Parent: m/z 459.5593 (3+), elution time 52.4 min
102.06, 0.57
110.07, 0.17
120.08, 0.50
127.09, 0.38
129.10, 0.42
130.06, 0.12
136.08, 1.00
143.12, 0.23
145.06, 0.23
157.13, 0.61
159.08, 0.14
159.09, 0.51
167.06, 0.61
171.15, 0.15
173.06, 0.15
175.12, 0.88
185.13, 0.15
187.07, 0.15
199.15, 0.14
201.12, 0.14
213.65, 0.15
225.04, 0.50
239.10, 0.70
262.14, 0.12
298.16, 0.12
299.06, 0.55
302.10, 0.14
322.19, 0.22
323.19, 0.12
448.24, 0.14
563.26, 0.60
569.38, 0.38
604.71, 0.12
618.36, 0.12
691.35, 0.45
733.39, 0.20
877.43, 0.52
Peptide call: DGEVVWKDLC(cam)R
Confidence: very strong
Chemical formula: C59H93N17O19S; Monoisotopic mass: 1375.6554 Da; Precursor error: +0.5 ppm; Share of listed intensity explained: 34%; Backbone bonds with an ion: 7 of 10; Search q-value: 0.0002; Protein: Threonine--tRNA ligase (thrS, A0AAD3X8C7); Residues: 172-182
Explained peaks:
mz,ion
102.06,Imm-E
145.06,a2
159.09,Imm-W
173.06,b2
175.12,y1
302.10,b3
448.24,y3
563.26,y4
691.35,y5
877.43,y6

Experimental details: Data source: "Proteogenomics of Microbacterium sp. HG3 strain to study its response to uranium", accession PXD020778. Source organism: Microbacterium sp. Recorded for this sample: strain: HG3. Proteins were digested with trypsin. Instrument = Q Exactive HF.